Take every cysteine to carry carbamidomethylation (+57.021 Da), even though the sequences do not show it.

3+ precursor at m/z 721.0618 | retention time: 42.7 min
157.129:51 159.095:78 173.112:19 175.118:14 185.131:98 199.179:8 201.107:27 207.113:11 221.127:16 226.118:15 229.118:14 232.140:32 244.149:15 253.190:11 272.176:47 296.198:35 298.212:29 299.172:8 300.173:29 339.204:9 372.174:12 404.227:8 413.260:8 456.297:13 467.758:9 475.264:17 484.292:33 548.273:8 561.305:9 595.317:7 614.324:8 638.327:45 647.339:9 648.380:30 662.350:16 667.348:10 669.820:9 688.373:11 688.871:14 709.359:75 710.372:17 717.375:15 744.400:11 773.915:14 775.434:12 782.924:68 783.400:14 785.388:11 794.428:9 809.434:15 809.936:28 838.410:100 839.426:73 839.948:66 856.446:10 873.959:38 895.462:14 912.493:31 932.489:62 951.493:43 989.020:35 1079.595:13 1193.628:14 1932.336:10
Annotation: 175.118 -> y1 | 185.131 -> b2 | 298.212 -> b3 | 372.174 -> int(IEE) | 404.227 -> y3 | 456.297 -> a4 | 475.264 -> y4 | 484.292 -> b4 | 638.327 -> y5 | 709.359 -> y6 | 838.410 -> y7 | 932.489 -> y15^2 | 951.493 -> y8 | 989.020 -> y16^2 | 1079.595 -> y9 | 1193.628 -> y10
Candidates, best first:
1) LALWIEELNKIEAYAQTR [99%]
Calculated monoisotopic mass: 2160.1579 Da
Mass error: +2.6 ppm
Intensity explained: 37%
Backbone bonds with an ion: 12 of 17
Observed mass: 2160.164 Da
Order not fixed by the main ion series: L1-A2, I5-L8, Q16-T17

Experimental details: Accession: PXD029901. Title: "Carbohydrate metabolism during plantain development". Derived from Musa AAB Group. Protein cleavage by trypsin. What were the spectra measured on? Q Exactive.